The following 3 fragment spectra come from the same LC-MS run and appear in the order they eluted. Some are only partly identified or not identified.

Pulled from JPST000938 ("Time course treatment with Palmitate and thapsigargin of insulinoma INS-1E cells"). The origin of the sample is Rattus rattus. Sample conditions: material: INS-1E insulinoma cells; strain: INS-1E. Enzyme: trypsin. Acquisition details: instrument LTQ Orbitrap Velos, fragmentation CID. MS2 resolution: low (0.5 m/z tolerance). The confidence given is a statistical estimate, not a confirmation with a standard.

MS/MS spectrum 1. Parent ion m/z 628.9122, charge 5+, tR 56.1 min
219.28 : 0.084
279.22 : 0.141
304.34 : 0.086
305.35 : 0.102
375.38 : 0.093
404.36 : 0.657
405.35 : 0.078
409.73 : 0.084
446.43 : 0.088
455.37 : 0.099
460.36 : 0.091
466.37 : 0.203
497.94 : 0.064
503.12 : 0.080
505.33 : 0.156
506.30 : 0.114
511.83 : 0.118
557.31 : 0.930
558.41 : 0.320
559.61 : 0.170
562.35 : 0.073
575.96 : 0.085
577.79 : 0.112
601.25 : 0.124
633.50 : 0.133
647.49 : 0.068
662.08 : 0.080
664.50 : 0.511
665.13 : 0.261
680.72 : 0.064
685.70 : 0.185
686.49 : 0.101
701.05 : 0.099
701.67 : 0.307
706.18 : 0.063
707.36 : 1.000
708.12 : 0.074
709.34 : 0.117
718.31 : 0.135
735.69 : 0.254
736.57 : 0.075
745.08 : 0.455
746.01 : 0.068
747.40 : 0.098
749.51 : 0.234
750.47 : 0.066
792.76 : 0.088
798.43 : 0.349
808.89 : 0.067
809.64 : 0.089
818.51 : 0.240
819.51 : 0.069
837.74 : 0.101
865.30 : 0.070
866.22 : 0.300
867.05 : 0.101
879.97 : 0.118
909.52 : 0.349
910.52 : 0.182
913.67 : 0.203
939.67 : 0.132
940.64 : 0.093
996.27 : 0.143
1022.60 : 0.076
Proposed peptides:
1) (itraq8)-VTDEC(cam)IQIM(diox)GGMGFM(ox)K(itraq8)EPGVER, uncertain, 45%
2) (itraq8)-VTDEC(cam)IQIMGGM(diox)GFM(ox)K(itraq8)EPGVER, uncertain, 40%
3) another sequence or form, outside chance, 15%
Source protein: Very long-chain specific acyl-CoA dehydrogenase, mitochondrial (Acadvl, P45953) | Position in protein: 429-450
Fragment assignments under the best match: 279.22 y5++, 304.34 y2+, 404.36 b1+, 405.35 b1+ 13C, 460.36 y4+, 505.33 b2+, 557.31 y5+, 558.41 y5+ 13C, 633.50 y8++, 664.50 y15+++, 707.36 y16+++, 735.69 y10++, 745.08 y17+++, 749.51 b4+, 750.47 b4+ 13C, 798.43 y18+++, 865.30 b13++, 909.52 b5+, 910.52 b5+ 13C, 939.67 y14++, 996.27 y15++, 1022.60 b6+

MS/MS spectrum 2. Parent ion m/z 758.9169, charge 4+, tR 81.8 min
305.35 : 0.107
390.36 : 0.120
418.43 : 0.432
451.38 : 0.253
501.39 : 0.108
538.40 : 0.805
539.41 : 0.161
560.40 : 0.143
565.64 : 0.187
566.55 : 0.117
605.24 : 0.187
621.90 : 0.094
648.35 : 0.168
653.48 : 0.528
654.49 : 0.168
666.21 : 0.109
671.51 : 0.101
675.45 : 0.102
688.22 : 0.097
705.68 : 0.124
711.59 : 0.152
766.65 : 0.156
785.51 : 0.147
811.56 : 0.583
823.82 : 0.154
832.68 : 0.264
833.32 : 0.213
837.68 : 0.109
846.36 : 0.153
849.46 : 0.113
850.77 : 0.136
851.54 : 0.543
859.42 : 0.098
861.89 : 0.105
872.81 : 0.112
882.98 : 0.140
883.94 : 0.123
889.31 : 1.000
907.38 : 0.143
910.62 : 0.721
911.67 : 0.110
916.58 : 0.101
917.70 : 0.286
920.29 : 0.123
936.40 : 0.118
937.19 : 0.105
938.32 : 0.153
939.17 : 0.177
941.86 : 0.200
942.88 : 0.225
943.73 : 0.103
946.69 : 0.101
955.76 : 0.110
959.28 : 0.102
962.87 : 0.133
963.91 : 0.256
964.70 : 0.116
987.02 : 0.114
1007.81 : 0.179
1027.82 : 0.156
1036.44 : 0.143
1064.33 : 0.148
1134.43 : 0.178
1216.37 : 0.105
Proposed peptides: no peptide assigned

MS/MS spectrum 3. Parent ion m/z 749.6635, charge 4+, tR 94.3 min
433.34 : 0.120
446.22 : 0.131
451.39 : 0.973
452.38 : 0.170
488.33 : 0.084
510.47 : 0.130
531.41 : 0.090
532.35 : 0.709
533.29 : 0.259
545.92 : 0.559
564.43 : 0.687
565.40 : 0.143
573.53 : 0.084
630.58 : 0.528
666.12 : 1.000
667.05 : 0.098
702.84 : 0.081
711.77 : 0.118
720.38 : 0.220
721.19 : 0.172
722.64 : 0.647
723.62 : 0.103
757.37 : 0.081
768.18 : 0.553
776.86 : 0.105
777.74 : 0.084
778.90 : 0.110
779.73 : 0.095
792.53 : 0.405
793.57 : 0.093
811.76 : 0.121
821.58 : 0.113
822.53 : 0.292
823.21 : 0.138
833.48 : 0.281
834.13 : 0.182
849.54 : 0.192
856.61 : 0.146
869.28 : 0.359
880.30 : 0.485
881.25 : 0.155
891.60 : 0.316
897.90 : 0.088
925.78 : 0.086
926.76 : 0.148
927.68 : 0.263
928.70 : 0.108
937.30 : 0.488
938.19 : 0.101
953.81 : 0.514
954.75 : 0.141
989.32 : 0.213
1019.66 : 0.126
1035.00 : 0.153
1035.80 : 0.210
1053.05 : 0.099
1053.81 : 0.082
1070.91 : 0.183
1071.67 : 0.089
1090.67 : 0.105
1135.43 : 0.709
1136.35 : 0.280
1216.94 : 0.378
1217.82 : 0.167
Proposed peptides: no reliable match